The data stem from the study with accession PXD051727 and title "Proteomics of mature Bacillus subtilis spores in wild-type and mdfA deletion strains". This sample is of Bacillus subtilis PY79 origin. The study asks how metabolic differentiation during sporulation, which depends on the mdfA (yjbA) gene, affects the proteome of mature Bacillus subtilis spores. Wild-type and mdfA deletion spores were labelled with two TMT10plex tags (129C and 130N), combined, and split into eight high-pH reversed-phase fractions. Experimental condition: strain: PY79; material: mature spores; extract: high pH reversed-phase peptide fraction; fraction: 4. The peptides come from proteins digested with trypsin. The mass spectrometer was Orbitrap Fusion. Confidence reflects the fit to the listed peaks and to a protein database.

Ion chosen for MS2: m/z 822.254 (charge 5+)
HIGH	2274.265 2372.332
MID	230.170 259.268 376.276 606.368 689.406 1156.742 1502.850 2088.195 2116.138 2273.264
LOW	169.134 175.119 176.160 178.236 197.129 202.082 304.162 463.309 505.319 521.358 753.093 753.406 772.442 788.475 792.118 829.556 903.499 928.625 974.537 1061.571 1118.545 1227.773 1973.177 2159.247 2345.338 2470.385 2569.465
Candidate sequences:
1. (+229.16)-LK(+229.16)EVLDAC(+57.02)DIK(+229.16)DADVPVISNVSADVM(+15.99)TEK(+229.16) | almost certain
Molecular formula: C167[13C]16H308N38[15N]4O58S2; Backbone bonds with an ion: 15 of 28; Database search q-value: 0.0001; Protein match: Malonyl CoA-acyl carrier protein transacylase (fabD, P71019); Location: 212-240; Organism: Bacillus subtilis; Measured neutral mass: 4106.234 Da; Order not shown by the fragments: L1-E3, C8-K11, V15-P16, I18-V25
Fragment annotation: 169.134 (int. VP-CO); 197.129 (int. VP); 202.082 (int. SN); 230.170 (cleaved tag); 376.276 (y1); 505.319 (y2); 521.358 (b5²⁺); 606.368 (y3); 689.406 (y4-CH4SO); 753.406 (y4); 788.475 (y5-CH4SO); 829.556 (b3); 903.499 (y6-CH4SO); 928.625 (b4); 974.537 (y7-CH4SO); 1061.571 (y8-CH4SO); 1156.742 (b6); 1227.773 (b7); 1973.177 (b11); 2088.195 (b12); 2159.247 (b13); 2274.265 (b14); 2470.385 (b16); 2569.465 (b17)